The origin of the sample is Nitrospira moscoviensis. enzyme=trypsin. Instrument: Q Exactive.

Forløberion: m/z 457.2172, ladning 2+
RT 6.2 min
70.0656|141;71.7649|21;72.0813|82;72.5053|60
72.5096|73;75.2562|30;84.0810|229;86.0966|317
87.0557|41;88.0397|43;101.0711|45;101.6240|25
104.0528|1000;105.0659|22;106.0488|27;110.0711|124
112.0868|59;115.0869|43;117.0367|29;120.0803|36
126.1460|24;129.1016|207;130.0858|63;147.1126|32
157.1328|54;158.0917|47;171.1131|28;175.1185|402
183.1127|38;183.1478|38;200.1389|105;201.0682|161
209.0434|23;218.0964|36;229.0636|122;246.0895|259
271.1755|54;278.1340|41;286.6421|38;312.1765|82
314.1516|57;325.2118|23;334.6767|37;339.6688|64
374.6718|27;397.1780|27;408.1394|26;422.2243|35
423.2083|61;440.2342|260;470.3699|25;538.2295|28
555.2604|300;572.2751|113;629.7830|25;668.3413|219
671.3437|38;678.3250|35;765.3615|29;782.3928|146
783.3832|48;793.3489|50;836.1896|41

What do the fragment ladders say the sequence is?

The neutral mass of the precursor (m/z 457.2172, 2+) is 912.420 Da.

y series, reading in from the C-terminus, initial value water plus a proton (19.018):
y1 175.1185: +156.1007 = R
y2 312.1765: +137.0580 = H
y3 440.2342: +128.0577 = Q
y4 555.2604: +115.0262 = D
y5 668.3413: +113.0809 = L/I
y6 782.3928: +114.0515 = N
Last y -> MH+ (whole peptide): 131.03 = M

The match is MNIDQHR (calculated mass 912.424 Da). The mass differences alone cannot distinguish L from I.

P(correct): 0.99
Peak labels: 104.0528 is imm. M, 175.1185 is y1, 86.0966 is imm. L/I, 555.2604 is y4, 440.2342 is y3, 246.0895 is b2, 668.3413 is y5, 782.3928 is y6, 110.0711 is imm. H, 229.0636 is b2-NH3, 312.1765 is y2, 423.2083 is y3-NH3, 112.0868 is imm. R-NH3, 158.0917 is y1-NH3, 101.0711 is imm. Q, 88.0397 is imm. D, 87.0557 is imm. N, 278.1340 is y4^2, 334.6767 is y5^2, 218.0964 is a2, 422.2243 is y3-H2O, 765.3615 is y6-NH3, 538.2295 is y4-NH3